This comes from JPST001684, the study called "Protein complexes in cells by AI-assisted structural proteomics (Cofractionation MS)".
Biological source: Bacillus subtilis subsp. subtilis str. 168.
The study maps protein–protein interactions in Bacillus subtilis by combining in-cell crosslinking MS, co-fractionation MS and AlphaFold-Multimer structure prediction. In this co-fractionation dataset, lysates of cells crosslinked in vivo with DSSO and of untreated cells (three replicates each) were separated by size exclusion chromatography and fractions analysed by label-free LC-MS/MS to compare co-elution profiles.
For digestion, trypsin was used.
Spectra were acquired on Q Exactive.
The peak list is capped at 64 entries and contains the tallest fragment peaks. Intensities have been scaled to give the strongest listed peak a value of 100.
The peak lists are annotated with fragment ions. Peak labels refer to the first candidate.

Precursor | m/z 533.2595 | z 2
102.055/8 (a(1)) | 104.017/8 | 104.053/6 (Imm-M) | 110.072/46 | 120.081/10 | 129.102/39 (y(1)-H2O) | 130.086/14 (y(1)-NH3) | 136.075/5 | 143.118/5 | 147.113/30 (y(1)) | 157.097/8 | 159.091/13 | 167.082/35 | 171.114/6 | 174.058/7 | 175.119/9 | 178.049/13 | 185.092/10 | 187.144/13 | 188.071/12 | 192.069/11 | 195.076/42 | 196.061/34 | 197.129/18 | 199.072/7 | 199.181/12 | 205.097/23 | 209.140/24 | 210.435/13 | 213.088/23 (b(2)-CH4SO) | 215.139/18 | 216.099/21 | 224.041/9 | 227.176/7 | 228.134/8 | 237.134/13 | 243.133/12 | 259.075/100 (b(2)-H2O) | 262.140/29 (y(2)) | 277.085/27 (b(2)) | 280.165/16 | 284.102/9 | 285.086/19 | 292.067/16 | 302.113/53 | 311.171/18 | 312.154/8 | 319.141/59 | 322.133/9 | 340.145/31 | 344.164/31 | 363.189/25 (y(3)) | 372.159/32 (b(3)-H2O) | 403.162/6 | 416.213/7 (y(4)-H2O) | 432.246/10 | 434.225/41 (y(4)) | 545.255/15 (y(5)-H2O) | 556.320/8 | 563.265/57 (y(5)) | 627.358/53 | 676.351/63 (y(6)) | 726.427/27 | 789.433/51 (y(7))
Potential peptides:
1. EM[+15.9949]ILEATDK (confident, 99%)
Molecular formula: C44H76N10O18S
Bond coverage: 7 of 8
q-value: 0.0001
Source protein: Fumarate hydratase class II (fumC, P07343)
Residues: 211-219
Stretches of unproven order: E1-M2